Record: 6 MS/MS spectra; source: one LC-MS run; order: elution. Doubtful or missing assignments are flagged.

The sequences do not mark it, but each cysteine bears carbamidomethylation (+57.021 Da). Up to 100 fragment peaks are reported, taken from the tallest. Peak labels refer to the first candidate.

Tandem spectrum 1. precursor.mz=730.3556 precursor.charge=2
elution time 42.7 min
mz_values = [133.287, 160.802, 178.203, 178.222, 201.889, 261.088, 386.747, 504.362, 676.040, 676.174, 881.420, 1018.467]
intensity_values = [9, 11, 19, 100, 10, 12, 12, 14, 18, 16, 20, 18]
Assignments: [(881.420, "y6"), (1018.467, "y7 +H")]
Ranking:
1) VNVEHMTEK(gg)MK - tentative
2) VNVEHMTEKMK(gg) - doubtful
The peaks do not settle the modification site.

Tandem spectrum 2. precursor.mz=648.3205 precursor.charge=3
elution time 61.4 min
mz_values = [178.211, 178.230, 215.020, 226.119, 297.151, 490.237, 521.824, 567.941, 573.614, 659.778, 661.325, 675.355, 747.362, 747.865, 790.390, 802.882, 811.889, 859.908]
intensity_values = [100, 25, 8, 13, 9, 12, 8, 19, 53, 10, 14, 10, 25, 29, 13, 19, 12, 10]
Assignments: [(490.237, "y3 +WER"), (675.355, "y5 +GK"), (790.390, "y6 +D"), (661.325, "y10++"), (747.362, "y12++ +AT"), (859.908, "y14++ +PQ"), (573.614, "y14+++"), (802.882, "y13-NH3++"), (811.889, "b14-NH3++"), (747.865, "y12++ M+1")]
Ranking:
1) (pyro)-QIPQATASMK(gg)DGKWER - fairly confident

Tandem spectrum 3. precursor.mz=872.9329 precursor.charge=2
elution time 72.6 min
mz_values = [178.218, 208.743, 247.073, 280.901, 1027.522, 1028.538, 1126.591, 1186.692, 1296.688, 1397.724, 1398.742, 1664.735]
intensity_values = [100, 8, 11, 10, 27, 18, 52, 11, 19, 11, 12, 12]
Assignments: [(1027.522, "y7"), (1126.591, "y8 +V"), (1296.688, "y10 +GI"), (1397.724, "y11 +T"), (247.073, "b2 +DM")]
Ranking:
1) DMTTGIVENK(gg)FTFK - leaning
2) DMTTGIVENKFTFK(gg) - doubtful
The peaks do not settle the modification site.

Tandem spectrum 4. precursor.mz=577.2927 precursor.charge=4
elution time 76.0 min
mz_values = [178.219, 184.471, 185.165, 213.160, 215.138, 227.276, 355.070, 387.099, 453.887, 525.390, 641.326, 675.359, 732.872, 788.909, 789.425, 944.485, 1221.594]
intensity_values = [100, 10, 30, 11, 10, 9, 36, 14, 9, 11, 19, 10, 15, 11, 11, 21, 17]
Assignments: [(641.326, "y5"), (944.485, "y8 +GFV"), (1221.594, "y10 +NY"), (788.909, "y12++ +IK(gg)"), (213.160, "b2 +VL"), (185.165, "a2")]
Ranking:
1) VLECDIIK(gg)NYGFVHIEDK - fairly confident

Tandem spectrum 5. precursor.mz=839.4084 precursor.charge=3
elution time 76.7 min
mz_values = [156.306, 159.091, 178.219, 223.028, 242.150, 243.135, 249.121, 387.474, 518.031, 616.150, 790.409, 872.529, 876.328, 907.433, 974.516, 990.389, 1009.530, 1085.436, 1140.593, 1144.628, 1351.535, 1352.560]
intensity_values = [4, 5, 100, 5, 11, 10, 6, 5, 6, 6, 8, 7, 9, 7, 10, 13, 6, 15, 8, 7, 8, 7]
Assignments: [(790.409, "y7"), (974.516, "y9 +AL"), (1144.628, "y11 +GL"), (907.433, "b16++"), (249.121, "a2")]
Ranking:
1) EFSQSFDAAM(ox)K(gg)GLALSNSDVIR - tentative

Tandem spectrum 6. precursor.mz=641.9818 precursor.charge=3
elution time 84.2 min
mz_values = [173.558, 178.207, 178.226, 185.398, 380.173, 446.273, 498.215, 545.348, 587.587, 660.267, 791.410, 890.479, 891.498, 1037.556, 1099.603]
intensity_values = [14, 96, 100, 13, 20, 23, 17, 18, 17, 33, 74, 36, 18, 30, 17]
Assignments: [(446.273, "y3 +K(gg)GK"), (791.410, "y6 +DMV"), (890.479, "y7 +V"), (1037.556, "y8 +F"), (660.267, "b6")]
Ranking:
1) CGEEIAVQFVDMVK(gg)GK - fairly confident
2) CGEEIAVQFVDMVKGK(gg) - doubtful
The peaks do not settle the modification site.

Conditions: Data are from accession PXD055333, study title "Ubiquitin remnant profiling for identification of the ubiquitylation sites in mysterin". Sampled organism(s): Homo sapiens. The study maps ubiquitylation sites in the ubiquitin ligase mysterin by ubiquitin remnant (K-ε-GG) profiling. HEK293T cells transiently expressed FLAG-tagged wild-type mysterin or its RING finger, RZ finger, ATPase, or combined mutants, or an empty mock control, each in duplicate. Experimental condition: strain: HEK293T; material: cells; genotype: mysterin ATPase mutant (K2426A/K2775A) overexpression; extract: K-ε-GG ubiquitin remnant peptide enrichment. The sample was digested using trypsin. Instrument and fragmentation method: Orbitrap Fusion Lumos, HCD.